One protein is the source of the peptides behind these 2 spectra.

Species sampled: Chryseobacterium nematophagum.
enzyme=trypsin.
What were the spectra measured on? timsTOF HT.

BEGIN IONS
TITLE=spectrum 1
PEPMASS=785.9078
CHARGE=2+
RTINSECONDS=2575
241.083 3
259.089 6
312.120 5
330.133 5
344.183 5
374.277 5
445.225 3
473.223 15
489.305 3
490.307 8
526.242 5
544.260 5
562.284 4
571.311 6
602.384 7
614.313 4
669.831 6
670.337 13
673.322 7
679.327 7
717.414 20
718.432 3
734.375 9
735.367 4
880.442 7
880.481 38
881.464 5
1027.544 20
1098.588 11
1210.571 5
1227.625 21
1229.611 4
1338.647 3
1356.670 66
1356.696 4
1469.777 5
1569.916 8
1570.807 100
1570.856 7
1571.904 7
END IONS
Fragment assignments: {"y_3": 374.28, "y_4": 489.31, "y_5": 602.38, "y_6": 717.41, "y_7": 880.48, "y_8": 1027.54, "y_9": 1098.59, "y_10": 1227.63, "y_10++": 614.31, "y_11": 1356.67, "y_12": 1469.78, "y_12++": 735.37, "b_3": 344.18, "b_4": 473.22, "b_5": 544.26, "y_11-H2O": 1338.65, "y_11-H2O++": 669.83, "y_11-NH3++": 670.34, "b_5-H2O": 526.24, "b_6-H2O": 673.32, "prec": 1570.81}
Sequence: TIEEAFYDLDKVK
Match confidence: 99%

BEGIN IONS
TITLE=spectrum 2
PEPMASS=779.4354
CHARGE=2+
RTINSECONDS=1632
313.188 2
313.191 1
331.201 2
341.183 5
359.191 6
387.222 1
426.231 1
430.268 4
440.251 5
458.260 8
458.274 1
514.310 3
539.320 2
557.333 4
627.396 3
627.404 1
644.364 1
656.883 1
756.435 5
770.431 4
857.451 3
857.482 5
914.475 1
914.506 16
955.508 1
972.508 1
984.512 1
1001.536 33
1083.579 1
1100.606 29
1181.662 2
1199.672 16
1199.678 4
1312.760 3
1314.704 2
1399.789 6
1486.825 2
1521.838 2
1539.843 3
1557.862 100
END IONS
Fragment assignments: {"y_4": 514.31, "y_5": 627.40, "y_6": 756.44, "y_7": 857.48, "y_8": 914.51, "y_9": 1001.54, "y_10": 1100.61, "y_11": 1199.67, "y_12": 1312.76, "y_12++": 656.88, "y_13": 1399.79, "y_14": 1486.83, "b_4": 359.19, "b_5": 458.26, "b_6": 557.33, "b_7": 644.36, "b_13": 1314.70, "y_9-NH3": 984.51, "y_10-NH3": 1083.58, "y_11-H2O": 1181.66, "b_4-H2O": 341.18, "b_5-H2O": 440.25, "b_6-H2O": 539.32, "a_4": 331.20, "a_5": 430.27, "prec-H2O++": 770.43, "prec": 1557.86, "SSIV internal": 387.22}
Sequence: ASSIVVSGTEINRPK
Match confidence: 99%

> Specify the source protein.
fumarylacetoacetase (fahA, A0A3M7LA29).

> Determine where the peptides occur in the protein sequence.
TIEEAFYDLDKVK (102-114), ASSIVVSGTEINRPK (163-177).

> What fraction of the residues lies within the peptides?
They cover 28 of 415 residues (7%).